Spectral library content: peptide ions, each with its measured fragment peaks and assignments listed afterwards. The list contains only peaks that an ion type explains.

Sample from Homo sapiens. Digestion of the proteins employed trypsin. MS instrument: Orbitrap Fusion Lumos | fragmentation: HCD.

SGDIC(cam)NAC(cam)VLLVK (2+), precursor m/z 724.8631
129.102:0.07 "y(1)-H2O"
130.086:0.05 "y(1)-NH3"
133.043:0.03 "imm(C(cam))"
145.061:0.05 "b(2)"
147.112:0.15 "y(1)"
227.174:0.04 "int. LL"
246.180:0.07 "y(2)"
260.087:0.55 "b(3)"
274.122:0.04 "int. IC(cam)"
345.177:0.22 "a(4)"
346.118:0.04 "int. C(cam)NA"
359.265:0.11 "y(3)"
373.171:0.05 "b(4)"
472.349:0.13 "y(4)"
538.784:0.09 "y(9) 2+"
571.416:0.07 "y(5)"
595.326:0.05 "y(10) 2+"
731.448:0.21 "y(6)"
802.486:0.22 "y(7)"
916.527:0.47 "y(8)"
1059.527:0.04 "y(9)-NH3"
1076.557:1.00 "y(9)"
1189.645:0.05 "y(10)"
Conf.: confident, 99%

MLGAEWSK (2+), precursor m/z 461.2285
104.053:0.17 "imm(M)"
129.102:0.28 "y(1)-H2O"
130.086:0.11 "y(1)-NH3"
147.112:0.13 "y(1)"
159.091:0.10 "imm(W)"
217.137:0.63 "a(2)"
234.145:0.11 "y(2)"
245.131:0.08 "b(2)"
420.223:0.12 "y(3)"
677.326:1.00 "y(6)"
790.408:0.32 "y(7)"
Conf.: confident, 98%

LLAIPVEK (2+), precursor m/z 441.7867
129.102:0.12 "y(1)-H2O"
130.086:0.07 "y(1)-NH3"
147.113:0.18 "y(1)"
199.180:0.54 "a(2)"
227.175:0.25 "b(2)"
258.145:0.06 "y(2)-H2O"
276.155:0.10 "y(2)"
298.211:0.04 "b(3)"
326.171:0.14 "int. PVE"
375.225:0.04 "y(3)"
454.267:0.05 "y(4)-H2O"
472.276:1.00 "y(4)"
585.361:0.14 "y(5)"
656.398:0.69 "y(6)"
769.480:0.18 "y(7)"
Conf.: confident, 99%

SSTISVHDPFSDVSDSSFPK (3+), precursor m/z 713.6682
215.139:0.10 "int. TI"
244.166:0.29 "y(2)"
258.109:0.18 "b(3)-H2O"
439.194:0.12 "int. SVHD"
565.299:0.18 "y(5)"
680.327:0.19 "y(6)"
767.358:1.00 "y(7)"
782.851:0.09 "y(14) 2+"
827.389:0.16 "b(8)"
866.427:0.28 "y(8)"
875.901:0.32 "y(16) 2+"
932.443:0.13 "y(17) 2+"
981.454:0.22 "y(9)"
982.966:0.25 "y(18) 2+"
1068.485:0.38 "y(10)"
1071.510:0.10 "b(10)"
1273.573:0.43 "b(12)"
1312.608:0.38 "y(12)"
1427.632:0.09 "y(13)"
Conf.: confident, 99%